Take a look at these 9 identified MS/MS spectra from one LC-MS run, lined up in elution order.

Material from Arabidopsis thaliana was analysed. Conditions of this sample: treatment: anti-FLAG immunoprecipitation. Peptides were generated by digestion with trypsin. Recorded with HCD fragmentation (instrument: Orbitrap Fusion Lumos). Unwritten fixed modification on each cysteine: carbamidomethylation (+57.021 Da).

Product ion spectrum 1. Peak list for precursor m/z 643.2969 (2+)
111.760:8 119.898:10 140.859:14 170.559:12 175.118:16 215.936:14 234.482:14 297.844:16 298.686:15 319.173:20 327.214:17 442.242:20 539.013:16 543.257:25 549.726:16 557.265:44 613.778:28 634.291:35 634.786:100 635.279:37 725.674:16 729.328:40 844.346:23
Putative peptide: LGRDDGESHGSR (very strong, 99%)
Peak labels:
111.760 8 unknown
119.898 10 unknown
140.859 14 unknown
170.559 12 unknown
175.118 16 y1
215.936 14 unknown
234.482 14 unknown
297.844 16 unknown
298.686 15 unknown
319.173 20 y3
327.214 17 b3
442.242 20 b4
539.013 16 unknown
543.257 25 y5
549.726 16 y10-NH3(2+)
557.265 44 b5
613.778 28 unknown
634.291 35 precursor-H2O(2+)
634.786 100 precursor-NH3(2+)
635.279 37 unknown
725.674 16 unknown
729.328 40 y7
844.346 23 y8

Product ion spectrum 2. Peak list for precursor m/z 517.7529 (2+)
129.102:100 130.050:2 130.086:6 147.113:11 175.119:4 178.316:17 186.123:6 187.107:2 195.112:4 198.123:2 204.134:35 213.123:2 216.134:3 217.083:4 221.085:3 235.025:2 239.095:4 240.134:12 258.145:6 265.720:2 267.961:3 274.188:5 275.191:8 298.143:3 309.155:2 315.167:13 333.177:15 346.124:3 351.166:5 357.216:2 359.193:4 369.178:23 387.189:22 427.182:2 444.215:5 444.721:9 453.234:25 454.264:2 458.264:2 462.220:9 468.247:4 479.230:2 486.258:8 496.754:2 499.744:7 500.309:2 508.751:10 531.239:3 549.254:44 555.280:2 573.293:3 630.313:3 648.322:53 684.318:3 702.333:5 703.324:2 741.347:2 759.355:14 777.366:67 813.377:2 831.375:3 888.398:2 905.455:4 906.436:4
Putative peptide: (+42.01)-SKEVSEEGK (very strong, 99%)
Peak labels:
129.102 100 y1-H2O
130.050 2 b1
130.086 6 y1-NH3
147.113 11 y1
175.119 4 unknown
178.316 17 unknown
186.123 6 y2-H2O
187.107 2 y2-NH3
195.112 4 unknown
198.123 2 unknown
204.134 35 y2
213.123 2 unknown
216.134 3 unknown
217.083 4 SE internal
221.085 3 unknown
235.025 2 unknown
239.095 4 unknown
240.134 12 b2-H2O
258.145 6 b2
265.720 2 unknown
267.961 3 unknown
274.188 5 unknown
275.191 8 unknown
298.143 3 unknown
309.155 2 unknown
315.167 13 y3-H2O
333.177 15 y3
346.124 3 SEE internal
351.166 5 unknown
357.216 2 KEV internal
359.193 4 a3
369.178 23 b3-H2O
387.189 22 b3
427.182 2 unknown
444.215 5 unknown
444.721 9 y8-NH3(2+)
453.234 25 y8(2+)
454.264 2 unknown
458.264 2 a4
462.220 9 y4
468.247 4 b4-H2O
479.230 2 unknown
486.258 8 b4
496.754 2 unknown
499.744 7 unknown
500.309 2 unknown
508.751 10 precursor-H2O(2+)
531.239 3 y5-H2O
549.254 44 y5
555.280 2 b5-H2O
573.293 3 b5
630.313 3 y6-H2O
648.322 53 y6
684.318 3 b6-H2O
702.333 5 b6
703.324 2 unknown
741.347 2 unknown
759.355 14 y7-H2O
777.366 67 y7
813.377 2 unknown
831.375 3 b7
888.398 2 b8
905.455 4 y8
906.436 4 unknown

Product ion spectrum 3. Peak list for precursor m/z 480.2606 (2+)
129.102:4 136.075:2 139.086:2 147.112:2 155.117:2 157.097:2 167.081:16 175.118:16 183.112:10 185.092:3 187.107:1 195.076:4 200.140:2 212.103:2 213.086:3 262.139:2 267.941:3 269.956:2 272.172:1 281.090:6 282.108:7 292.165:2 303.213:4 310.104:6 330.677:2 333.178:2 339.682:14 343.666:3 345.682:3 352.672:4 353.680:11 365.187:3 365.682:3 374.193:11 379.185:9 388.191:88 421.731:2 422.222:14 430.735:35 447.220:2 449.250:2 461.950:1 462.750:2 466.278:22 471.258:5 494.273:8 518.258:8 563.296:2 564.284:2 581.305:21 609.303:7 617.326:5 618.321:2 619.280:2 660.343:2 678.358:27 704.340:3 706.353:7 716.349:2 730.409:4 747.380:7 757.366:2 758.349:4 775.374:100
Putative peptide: QTLVANADK (strong, 90%)
Peak labels:
129.102 4 y1-H2O
136.075 2 unknown
139.086 2 unknown
147.112 2 y1
155.117 2 unknown
157.097 2 unknown
167.081 16 unknown
175.118 16 unknown
183.112 10 unknown
185.092 3 unknown
187.107 1 unknown
195.076 4 unknown
200.140 2 unknown
212.103 2 b2-H2O
213.086 3 b2-NH3
262.139 2 y2
267.941 3 unknown
269.956 2 unknown
272.172 1 unknown
281.090 6 unknown
282.108 7 unknown
292.165 2 unknown
303.213 4 unknown
310.104 6 unknown
330.677 2 unknown
333.178 2 y3
339.682 14 unknown
343.666 3 unknown
345.682 3 unknown
352.672 4 unknown
353.680 11 unknown
365.187 3 unknown
365.682 3 unknown
374.193 11 unknown
379.185 9 unknown
388.191 88 unknown
421.731 2 unknown
422.222 14 unknown
430.735 35 unknown
447.220 2 y4
449.250 2 unknown
461.950 1 unknown
462.750 2 unknown
466.278 22 unknown
471.258 5 precursor-H2O(2+)
494.273 8 unknown
518.258 8 y5
563.296 2 unknown
564.284 2 unknown
581.305 21 unknown
609.303 7 unknown
617.326 5 y6
618.321 2 unknown
619.280 2 unknown
660.343 2 unknown
678.358 27 unknown
704.340 3 unknown
706.353 7 unknown
716.349 2 unknown
730.409 4 y7
747.380 7 unknown
757.366 2 unknown
758.349 4 unknown
775.374 100 unknown

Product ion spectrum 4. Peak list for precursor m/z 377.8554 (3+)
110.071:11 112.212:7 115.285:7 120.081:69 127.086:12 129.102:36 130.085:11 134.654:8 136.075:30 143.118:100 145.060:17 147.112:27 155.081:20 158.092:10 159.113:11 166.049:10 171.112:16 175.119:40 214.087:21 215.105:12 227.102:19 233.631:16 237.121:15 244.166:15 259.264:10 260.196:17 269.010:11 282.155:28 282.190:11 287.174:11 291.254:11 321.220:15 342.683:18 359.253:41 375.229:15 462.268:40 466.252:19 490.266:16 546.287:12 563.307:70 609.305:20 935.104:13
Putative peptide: GLDGPEPPHGR (strong, 90%)
Peak labels:
110.071 11 imm H
112.212 7 unknown
115.285 7 unknown
120.081 69 unknown
127.086 12 unknown
129.102 36 unknown
130.085 11 unknown
134.654 8 unknown
136.075 30 unknown
143.118 100 a2
145.060 17 unknown
147.112 27 unknown
155.081 20 unknown
158.092 10 y1-NH3
159.113 11 unknown
166.049 10 unknown
171.112 16 b2
175.119 40 y1
214.087 21 unknown
215.105 12 unknown
227.102 19 unknown
233.631 16 y4(2+)
237.121 15 unknown
244.166 15 unknown
259.264 10 unknown
260.196 17 unknown
269.010 11 unknown
282.155 28 y5(2+)
282.190 11 unknown
287.174 11 unknown
291.254 11 unknown
321.220 15 unknown
342.683 18 unknown
359.253 41 unknown
375.229 15 unknown
462.268 40 unknown
466.252 19 y4
490.266 16 unknown
546.287 12 y5-NH3
563.307 70 y5
609.305 20 unknown
935.104 13 unknown

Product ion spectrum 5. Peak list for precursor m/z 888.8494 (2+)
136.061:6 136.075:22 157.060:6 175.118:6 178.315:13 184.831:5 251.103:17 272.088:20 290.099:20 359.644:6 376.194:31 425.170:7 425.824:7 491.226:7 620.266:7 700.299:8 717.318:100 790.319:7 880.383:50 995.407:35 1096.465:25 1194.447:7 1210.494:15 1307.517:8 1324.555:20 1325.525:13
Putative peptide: SSDYNNTDYPEDNSR (very strong, 99%)
Peak labels:
136.061 6 unknown
136.075 22 imm Y
157.060 6 b2-H2O
175.118 6 y1
178.315 13 unknown
184.831 5 unknown
251.103 17 unknown
272.088 20 b3-H2O
290.099 20 b3
359.644 6 unknown
376.194 31 y3
425.170 7 unknown
425.824 7 unknown
491.226 7 y4
620.266 7 y5
700.299 8 y6-NH3
717.318 100 y6
790.319 7 unknown
880.383 50 y7
995.407 35 y8
1096.465 25 y9
1194.447 7 unknown
1210.494 15 y10
1307.517 8 y11-NH3
1324.555 20 y11
1325.525 13 unknown

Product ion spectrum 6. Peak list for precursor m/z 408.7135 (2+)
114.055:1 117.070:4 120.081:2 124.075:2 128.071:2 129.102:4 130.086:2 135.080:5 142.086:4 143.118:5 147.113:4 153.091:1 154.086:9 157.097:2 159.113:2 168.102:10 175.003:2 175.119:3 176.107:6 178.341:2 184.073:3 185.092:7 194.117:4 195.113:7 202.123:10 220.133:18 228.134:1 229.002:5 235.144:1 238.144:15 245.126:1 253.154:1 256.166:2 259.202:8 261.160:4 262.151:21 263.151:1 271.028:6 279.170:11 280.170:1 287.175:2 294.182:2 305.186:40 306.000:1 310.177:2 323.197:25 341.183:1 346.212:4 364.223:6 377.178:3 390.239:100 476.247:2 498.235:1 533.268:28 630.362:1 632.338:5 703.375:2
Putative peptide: (+42.01)-AAVGVDSR (very strong, 99%)
Peak labels:
114.055 1 b1
117.070 4 unknown
120.081 2 unknown
124.075 2 unknown
128.071 2 unknown
129.102 4 unknown
130.086 2 unknown
135.080 5 unknown
142.086 4 unknown
143.118 5 unknown
147.113 4 unknown
153.091 1 unknown
154.086 9 unknown
157.097 2 a2
159.113 2 unknown
168.102 10 unknown
175.003 2 unknown
175.119 3 y1
176.107 6 unknown
178.341 2 unknown
184.073 3 unknown
185.092 7 b2
194.117 4 unknown
195.113 7 unknown
202.123 10 unknown
220.133 18 unknown
228.134 1 unknown
229.002 5 unknown
235.144 1 unknown
238.144 15 unknown
245.126 1 y2-NH3
253.154 1 unknown
256.166 2 a3
259.202 8 unknown
261.160 4 unknown
262.151 21 y2
263.151 1 unknown
271.028 6 unknown
279.170 11 unknown
280.170 1 unknown
287.175 2 unknown
294.182 2 unknown
305.186 40 unknown
306.000 1 unknown
310.177 2 unknown
323.197 25 unknown
341.183 1 b4
346.212 4 unknown
364.223 6 unknown
377.178 3 y3
390.239 100 unknown
476.247 2 y4
498.235 1 unknown
533.268 28 y5
630.362 1 unknown
632.338 5 y6
703.375 2 y7

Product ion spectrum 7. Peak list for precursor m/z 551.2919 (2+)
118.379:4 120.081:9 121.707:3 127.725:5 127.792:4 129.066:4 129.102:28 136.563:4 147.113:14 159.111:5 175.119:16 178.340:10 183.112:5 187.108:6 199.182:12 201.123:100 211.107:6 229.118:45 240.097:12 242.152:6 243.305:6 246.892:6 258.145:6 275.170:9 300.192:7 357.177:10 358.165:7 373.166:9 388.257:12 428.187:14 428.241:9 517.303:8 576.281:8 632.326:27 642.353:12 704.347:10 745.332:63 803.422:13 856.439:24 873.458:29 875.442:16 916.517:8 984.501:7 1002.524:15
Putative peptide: VEQLDELQK (very strong, 99%)
Peak labels:
118.379 4 unknown
120.081 9 unknown
121.707 3 unknown
127.725 5 unknown
127.792 4 unknown
129.066 4 unknown
129.102 28 y1-H2O
136.563 4 unknown
147.113 14 y1
159.111 5 unknown
175.119 16 unknown
178.340 10 unknown
183.112 5 unknown
187.108 6 unknown
199.182 12 unknown
201.123 100 a2
211.107 6 b2-H2O
229.118 45 b2
240.097 12 unknown
242.152 6 QL internal
243.305 6 unknown
246.892 6 unknown
258.145 6 y2-NH3
275.170 9 y2
300.192 7 unknown
357.177 10 b3
358.165 7 unknown
373.166 9 unknown
388.257 12 y3
428.187 14 unknown
428.241 9 unknown
517.303 8 y4
576.281 8 unknown
632.326 27 y5
642.353 12 unknown
704.347 10 unknown
745.332 63 unknown
803.422 13 unknown
856.439 24 y7-NH3
873.458 29 y7
875.442 16 unknown
916.517 8 unknown
984.501 7 y8-H2O
1002.524 15 y8

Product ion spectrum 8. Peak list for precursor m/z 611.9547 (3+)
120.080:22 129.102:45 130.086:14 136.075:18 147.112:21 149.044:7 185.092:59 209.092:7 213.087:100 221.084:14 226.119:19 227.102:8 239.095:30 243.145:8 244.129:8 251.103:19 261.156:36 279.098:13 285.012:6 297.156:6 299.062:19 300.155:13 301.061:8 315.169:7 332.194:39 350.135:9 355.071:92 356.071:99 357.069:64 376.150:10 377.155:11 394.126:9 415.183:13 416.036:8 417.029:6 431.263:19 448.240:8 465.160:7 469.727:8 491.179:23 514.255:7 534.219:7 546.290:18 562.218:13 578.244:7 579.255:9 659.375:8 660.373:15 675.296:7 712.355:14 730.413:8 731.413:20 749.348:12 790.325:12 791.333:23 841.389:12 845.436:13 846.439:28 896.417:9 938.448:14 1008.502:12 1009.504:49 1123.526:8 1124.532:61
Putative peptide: DYNKIDFPETYTEAK (strong, 90%)
Peak labels:
120.080 22 imm F
129.102 45 y1-H2O
130.086 14 y1-NH3
136.075 18 imm Y
147.112 21 y1
149.044 7 unknown
185.092 59 unknown
209.092 7 unknown
213.087 100 unknown
221.084 14 unknown
226.119 19 unknown
227.102 8 unknown
239.095 30 unknown
243.145 8 unknown
244.129 8 unknown
251.103 19 a2
261.156 36 unknown
279.098 13 b2
285.012 6 unknown
297.156 6 unknown
299.062 19 unknown
300.155 13 unknown
301.061 8 unknown
315.169 7 unknown
332.194 39 unknown
350.135 9 unknown
355.071 92 unknown
356.071 99 unknown
357.069 64 unknown
376.150 10 unknown
377.155 11 unknown
394.126 9 unknown
415.183 13 unknown
416.036 8 unknown
417.029 6 unknown
431.263 19 unknown
448.240 8 y4
465.160 7 unknown
469.727 8 y8(2+)
491.179 23 unknown
514.255 7 unknown
534.219 7 unknown
546.290 18 unknown
562.218 13 unknown
578.244 7 unknown
579.255 9 unknown
659.375 8 unknown
660.373 15 unknown
675.296 7 unknown
712.355 14 y6
730.413 8 unknown
731.413 20 unknown
749.348 12 b6
790.325 12 unknown
791.333 23 unknown
841.389 12 y7
845.436 13 unknown
846.439 28 unknown
896.417 9 b7
938.448 14 y8
1008.502 12 unknown
1009.504 49 unknown
1123.526 8 unknown
1124.532 61 unknown

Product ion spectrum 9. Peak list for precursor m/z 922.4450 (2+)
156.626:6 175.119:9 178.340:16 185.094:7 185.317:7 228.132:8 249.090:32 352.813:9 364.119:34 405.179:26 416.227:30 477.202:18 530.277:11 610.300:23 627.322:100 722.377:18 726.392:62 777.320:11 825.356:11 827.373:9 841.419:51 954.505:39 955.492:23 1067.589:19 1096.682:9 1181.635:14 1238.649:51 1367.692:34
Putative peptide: M(+15.99)TDLEGNIIDVPNPSGR (very strong, 99%)
Peak labels:
156.626 6 unknown
175.119 9 y1
178.340 16 unknown
185.094 7 b2-CH4SO
185.317 7 unknown
228.132 8 unknown
249.090 32 b2
352.813 9 unknown
364.119 34 b3
405.179 26 unknown
416.227 30 y4
477.202 18 b4
530.277 11 y5
610.300 23 y6-NH3
627.322 100 y6
722.377 18 unknown
726.392 62 y7
777.320 11 b7
825.356 11 unknown
827.373 9 unknown
841.419 51 y8
954.505 39 y9
955.492 23 unknown
1067.589 19 y10
1096.682 9 unknown
1181.635 14 y11
1238.649 51 y12
1367.692 34 y13